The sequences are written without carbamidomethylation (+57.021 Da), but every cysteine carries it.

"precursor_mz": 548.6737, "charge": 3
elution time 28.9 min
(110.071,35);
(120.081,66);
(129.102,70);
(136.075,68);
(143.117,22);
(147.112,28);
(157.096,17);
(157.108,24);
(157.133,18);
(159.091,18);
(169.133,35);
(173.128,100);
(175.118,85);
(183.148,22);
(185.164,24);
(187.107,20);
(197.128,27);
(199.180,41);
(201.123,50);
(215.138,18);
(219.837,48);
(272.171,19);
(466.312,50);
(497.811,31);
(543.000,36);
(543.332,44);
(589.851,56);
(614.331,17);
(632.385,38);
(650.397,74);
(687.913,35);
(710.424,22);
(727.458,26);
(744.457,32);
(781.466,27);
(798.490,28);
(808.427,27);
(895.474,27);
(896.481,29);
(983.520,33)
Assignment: RLPVPSPVASVIRPR (99%)
Theoretical neutral mass: 1642.9995 Da
Precursor mass error: -0.1 ppm
Bond coverage: 8 of 14
Measured neutral mass: 1642.999 Da
Order not shown by the fragments: P3-V4, P5-S6, P7-V8, S10-R13
Peak labels:
(110.071,35) = ?;
(120.081,66) = ?;
(129.102,70) = ?;
(136.075,68) = ?;
(143.117,22) = ?;
(147.112,28) = ?;
(157.096,17) = ?;
(157.108,24) = y1-H2O;
(157.133,18) = ?;
(159.091,18) = ?;
(169.133,35) = int. PV-CO;
(173.128,100) = ?;
(175.118,85) = y1;
(183.148,22) = ?;
(185.164,24) = ?;
(187.107,20) = int. SV;
(197.128,27) = int. PV;
(199.180,41) = ?;
(201.123,50) = ?;
(215.138,18) = ?;
(219.837,48) = ?;
(272.171,19) = y2;
(466.312,50) = b4;
(497.811,31) = y9^2+;
(543.000,36) = p-NH3^3+;
(543.332,44) = b11-H2O^2+;
(589.851,56) = y11^2+;
(614.331,17) = ?;
(632.385,38) = b6-H2O;
(650.397,74) = b6;
(687.913,35) = y13^2+;
(710.424,22) = y6-NH3;
(727.458,26) = y6;
(744.457,32) = y14^2+;
(781.466,27) = y7-NH3;
(798.490,28) = y7;
(808.427,27) = ?;
(895.474,27) = ?;
(896.481,29) = ?;
(983.520,33) = ?

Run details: Experimental condition: organism: Homo sapiens; material: ancient dental calculus; protein fraction: insoluble (GuHCl). The proteins underwent trypsin digestion.